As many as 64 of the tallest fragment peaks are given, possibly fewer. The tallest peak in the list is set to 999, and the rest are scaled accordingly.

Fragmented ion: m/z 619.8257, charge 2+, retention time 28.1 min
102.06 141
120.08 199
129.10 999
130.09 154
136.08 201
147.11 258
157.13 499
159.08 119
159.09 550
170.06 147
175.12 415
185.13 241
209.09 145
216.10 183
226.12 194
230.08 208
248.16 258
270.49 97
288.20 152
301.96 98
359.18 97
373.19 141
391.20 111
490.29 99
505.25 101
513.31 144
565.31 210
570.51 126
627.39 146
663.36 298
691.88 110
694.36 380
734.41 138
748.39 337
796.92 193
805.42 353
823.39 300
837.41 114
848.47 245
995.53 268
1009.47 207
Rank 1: DKFNLMLETK
Conf.: 99%
Modified residues: none; Molecular formula: C55H91N13O17S; Calculated mass: 1237.6377 Da; Error: -0.7 ppm; Bond coverage: 6 of 9; Protein: Dihydrolipoyl dehydrogenase (lpdA, A0A191W1L6); Protein positions: 228-237; Neutral mass: 1237.637 Da
Peak identities:
imm. E 102.06
imm. F 120.08
y1-H2O+ 129.10
y1-NH3+ 130.09
y1+ 147.11
b2-H2O+ 226.12
y2+ 248.16
b3-H2O+ 373.19
b3+ 391.20
y4+ 490.29
b4+ 505.25
y6+ 734.41
y7+ 848.47
y8+ 995.53
Further peaks fit a co-eluting peptide: DNWEELYNR, charge 2, m/z 619.78; its peaks: y1+ 175.12, b2+ 230.08, y4+ 565.31, y5+ 694.36, y6+ 823.39, y7+ 1009.47

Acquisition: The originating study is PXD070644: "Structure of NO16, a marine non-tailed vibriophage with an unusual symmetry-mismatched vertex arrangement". The study's record names Vibrio anguillarum and Elsinorevirus NO16. The sample: material: SDS-PAGE gel band (60 kDa) of purified phage preparation; extract: in-gel trypsin digestion. Proteolysis was carried out with trypsin. These are HCD spectra acquired on Orbitrap Exploris 240.